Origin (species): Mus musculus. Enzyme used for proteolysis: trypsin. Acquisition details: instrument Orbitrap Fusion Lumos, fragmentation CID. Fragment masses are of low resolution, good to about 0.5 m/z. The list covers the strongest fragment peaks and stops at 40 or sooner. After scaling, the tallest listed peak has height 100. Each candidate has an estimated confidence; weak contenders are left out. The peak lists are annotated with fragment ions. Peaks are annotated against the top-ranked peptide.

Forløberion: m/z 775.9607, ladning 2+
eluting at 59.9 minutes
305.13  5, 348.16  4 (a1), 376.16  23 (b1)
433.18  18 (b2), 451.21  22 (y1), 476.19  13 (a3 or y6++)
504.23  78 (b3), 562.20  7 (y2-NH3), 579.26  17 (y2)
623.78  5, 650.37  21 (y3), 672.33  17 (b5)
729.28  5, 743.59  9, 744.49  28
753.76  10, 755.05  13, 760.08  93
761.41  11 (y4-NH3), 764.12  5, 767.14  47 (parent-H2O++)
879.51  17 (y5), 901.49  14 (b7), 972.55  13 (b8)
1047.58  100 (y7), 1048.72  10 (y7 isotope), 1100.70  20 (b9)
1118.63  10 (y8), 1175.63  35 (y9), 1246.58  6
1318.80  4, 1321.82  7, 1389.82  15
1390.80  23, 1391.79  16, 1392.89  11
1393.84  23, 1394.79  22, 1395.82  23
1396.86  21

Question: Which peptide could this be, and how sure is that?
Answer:
#1 (+304.21)-AGAPATQAQK(+304.21)	0.99

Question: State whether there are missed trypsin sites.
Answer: Zero missed sites.

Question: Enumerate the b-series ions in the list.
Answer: b1, b2, b3, b5, b7, b8 and b9.